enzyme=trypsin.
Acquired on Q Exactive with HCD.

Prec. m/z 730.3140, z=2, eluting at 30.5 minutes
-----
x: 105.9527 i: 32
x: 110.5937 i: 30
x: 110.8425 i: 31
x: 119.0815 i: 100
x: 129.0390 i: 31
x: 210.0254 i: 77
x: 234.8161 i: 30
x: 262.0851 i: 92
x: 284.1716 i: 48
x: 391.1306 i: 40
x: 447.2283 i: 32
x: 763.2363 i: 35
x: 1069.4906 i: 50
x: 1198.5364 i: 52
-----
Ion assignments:
m/z 284.17: y2+ +HK
m/z 447.23: y3+ +Y
m/z 1069.49: y9+
m/z 1198.54: y10+ +E
m/z 262.09: b2+ +TC(+57.02)
m/z 391.13: b3+ +E
Suggested sequence: TC(+57.02)EASYSVDYHK
Certainty: 90%
Modified residues: carbamidomethylation on C2
Monoisotopic mass: 1458.6085 Da
Mass error: +3.4 ppm
Cleavages seen: 4 of 11
Neutral mass: 1458.613 Da
Residues whose order the peaks leave open: T1-C2, A4-D9, H11-K12